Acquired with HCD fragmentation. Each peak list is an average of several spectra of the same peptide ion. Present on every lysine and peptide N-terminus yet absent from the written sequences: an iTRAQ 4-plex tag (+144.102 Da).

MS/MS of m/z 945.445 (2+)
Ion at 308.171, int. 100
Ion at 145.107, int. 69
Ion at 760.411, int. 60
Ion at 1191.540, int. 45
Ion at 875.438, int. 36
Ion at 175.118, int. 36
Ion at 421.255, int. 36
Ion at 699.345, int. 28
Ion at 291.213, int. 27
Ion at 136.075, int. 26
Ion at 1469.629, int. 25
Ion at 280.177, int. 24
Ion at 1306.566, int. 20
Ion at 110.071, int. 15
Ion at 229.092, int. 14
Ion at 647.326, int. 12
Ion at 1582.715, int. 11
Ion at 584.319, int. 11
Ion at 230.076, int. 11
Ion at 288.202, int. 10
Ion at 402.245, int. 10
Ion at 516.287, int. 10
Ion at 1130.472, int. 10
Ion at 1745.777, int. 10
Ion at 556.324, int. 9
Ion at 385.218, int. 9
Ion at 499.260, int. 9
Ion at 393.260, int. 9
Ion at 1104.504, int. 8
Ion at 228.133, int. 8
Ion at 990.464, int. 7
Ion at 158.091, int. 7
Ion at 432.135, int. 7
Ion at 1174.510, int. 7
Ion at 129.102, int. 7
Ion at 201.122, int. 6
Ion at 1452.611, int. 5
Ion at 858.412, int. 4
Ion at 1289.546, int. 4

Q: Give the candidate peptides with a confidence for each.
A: YIYDSNDDIMNNLR 99%

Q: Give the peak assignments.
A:
- imm. Y, 136.08
- tag ion, 145.11
- y1-NH3, 158.09
- y1, 175.12
- int. NL, 228.13
- int. NN, 229.09
- int. ND, 230.08
- a1, 280.18
- y2, 288.20
- b1, 308.17
- y3-NH3, 385.22
- a2, 393.26
- y3, 402.25
- b2, 421.26
- int. DSND, 432.14
- y4-NH3, 499.26
- y4, 516.29
- a3, 556.32
- b3, 584.32
- y5, 647.33
- b4, 699.35
- y6, 760.41
- y7-NH3, 858.41
- y7, 875.44
- y8, 990.46
- y9, 1104.50
- b8, 1130.47
- y10-NH3, 1174.51
- y10, 1191.54
- y11-NH3, 1289.55
- y11, 1306.57
- y12-NH3, 1452.61
- y12, 1469.63
- y13, 1582.72

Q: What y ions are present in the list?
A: y1, y2, y3, y4, y5, y6, y7, y8, y9, y10, y11, y12 and y13.

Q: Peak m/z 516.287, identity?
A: For m/z 516.287, the assignment is y4: the last 4 residues (NNLR), charge 1+.

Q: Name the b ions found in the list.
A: b1, b2, b3, b4 and b8.